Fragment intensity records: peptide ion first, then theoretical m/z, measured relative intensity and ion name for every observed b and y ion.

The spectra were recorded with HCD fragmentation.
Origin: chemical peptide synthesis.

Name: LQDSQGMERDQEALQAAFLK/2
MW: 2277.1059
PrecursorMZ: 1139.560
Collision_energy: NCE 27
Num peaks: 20
147.113 15 y(1)
260.197 23 y(2)
407.265 45 y(3)
478.302 19 y(4)
549.340 30 y(5)
677.398 15 y(6)
744.823 16 b(13)^2+
801.365 15 b(14)^2+
861.519 17 y(8)
865.394 26 b(15)^2+
900.913 38 b(16)^2+
936.431 50 b(17)^2+
961.475 100 y(17)^2+
1009.965 28 b(18)^2+
1066.507 15 b(19)^2+
1160.500 31 b(10)
1288.559 11 b(11)
1488.638 11 b(13)
1601.722 25 b(14)
1871.855 16 b(17)

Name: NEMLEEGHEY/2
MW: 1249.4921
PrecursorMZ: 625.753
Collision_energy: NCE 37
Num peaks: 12
182.081 6 y(1)
244.093 100 b(2)
311.124 4 y(2)
375.133 39 b(3)
438.690 1 y(7)^2+
448.183 39 y(3)
504.211 1 y(8)^2+
505.204 26 y(4)
634.247 20 y(5)
763.289 17 y(6)
876.373 17 y(7)
1007.414 8 y(8)

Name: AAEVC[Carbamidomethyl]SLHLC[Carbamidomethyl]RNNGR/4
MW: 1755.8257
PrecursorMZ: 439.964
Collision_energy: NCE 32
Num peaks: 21
143.081 25 b(2)
175.119 12 y(1)
232.140 2 y(2)
297.152 2 y(7)^3+
342.839 7 y(8)^3+
380.533 2 y(9)^3+
388.683 8 y(6)^2+
409.544 5 y(10)^3+
445.225 21 y(7)^2+
460.226 7 y(4)
462.887 29 y(11)^3+
491.245 6 b(9)^2+
495.910 10 y(12)^3+
513.754 41 y(8)^2+
562.603 3 y(14)^3+
570.296 22 y(9)^2+
613.812 75 y(10)^2+
649.311 2 b(11)^2+
693.828 100 y(11)^2+
743.362 24 y(12)^2+
807.883 3 y(13)^2+

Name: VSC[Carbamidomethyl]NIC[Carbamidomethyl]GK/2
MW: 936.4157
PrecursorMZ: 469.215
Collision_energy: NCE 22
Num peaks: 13
147.113 4 y(1)
187.108 51 b(2)
204.134 19 y(2)
347.138 3 b(3)
364.165 24 y(3)
376.165 54 y(6)^2+
419.681 52 y(7)^2+
477.249 11 y(4)
574.265 4 b(5)
591.292 33 y(5)
734.296 7 b(6)
751.323 93 y(6)
838.355 100 y(7)

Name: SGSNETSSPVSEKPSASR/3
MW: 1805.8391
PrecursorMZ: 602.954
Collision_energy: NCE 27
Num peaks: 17
145.061 7 b(2)
232.093 8 b(3)
323.188 2 y(6)^2+
346.136 5 b(4)
431.225 5 y(8)^2+
475.178 8 b(5)
517.273 16 y(5)
529.285 21 y(10)^2+
572.801 27 y(11)^2+
576.226 2 b(6)
616.318 60 y(12)^2+
666.841 100 y(13)^2+
731.363 42 y(14)^2+
788.384 23 y(15)^2+
831.900 8 y(16)^2+
860.411 3 y(17)^2+
861.442 3 y(8)